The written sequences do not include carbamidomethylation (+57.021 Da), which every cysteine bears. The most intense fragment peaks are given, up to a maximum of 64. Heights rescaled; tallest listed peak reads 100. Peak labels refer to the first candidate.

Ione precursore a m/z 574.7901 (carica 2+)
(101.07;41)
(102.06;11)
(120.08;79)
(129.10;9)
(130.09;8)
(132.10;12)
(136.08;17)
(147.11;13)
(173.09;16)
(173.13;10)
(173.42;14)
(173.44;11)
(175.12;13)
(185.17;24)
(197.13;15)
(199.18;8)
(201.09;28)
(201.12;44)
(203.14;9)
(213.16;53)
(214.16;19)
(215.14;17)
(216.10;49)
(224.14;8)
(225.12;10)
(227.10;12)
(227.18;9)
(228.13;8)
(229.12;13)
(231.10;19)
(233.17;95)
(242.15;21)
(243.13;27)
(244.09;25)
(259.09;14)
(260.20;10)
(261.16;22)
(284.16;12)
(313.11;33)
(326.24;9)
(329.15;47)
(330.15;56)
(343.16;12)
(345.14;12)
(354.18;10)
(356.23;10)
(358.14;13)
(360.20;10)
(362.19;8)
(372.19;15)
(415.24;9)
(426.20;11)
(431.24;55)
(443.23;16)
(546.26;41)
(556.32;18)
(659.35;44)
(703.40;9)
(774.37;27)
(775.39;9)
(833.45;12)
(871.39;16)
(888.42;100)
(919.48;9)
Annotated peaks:
y9+ 888.42
a2+ 233.17
imm. F 120.08
y5+ 431.24
y7+ 659.35
y6+ 546.26
y8+ 774.37
internal-DAG 244.09
b2+ 261.16
y9-NH3+ 871.39
y1+ 175.12
internal-IND 343.16
y4+ 360.20
Rank 1: FINDLDAGAGR
Probability correct: 99%
Alternatives: n/a
PTMs: none | Chemical formula: C49H77N15O17 | Calculated mass: 1147.5622 Da | Precursor mass error: +3.0 ppm | Bond coverage: 7 of 10 | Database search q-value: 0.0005 | Order not fixed by the main ion series: F1-I2, G8-G10

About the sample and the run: Species sampled: Arabidopsis thaliana. Experimental condition: strain: T87 cell line; material: cultured cells; genotype: stably expressing 3xFLAG-10xHis-NRPE1 and GFP; extract: anti-FLAG affinity purified Pol V complex; medium: JPL3 medium. The protease here was trypsin. For these measurements the instrument was Q Exactive and fragmentation was done by HCD.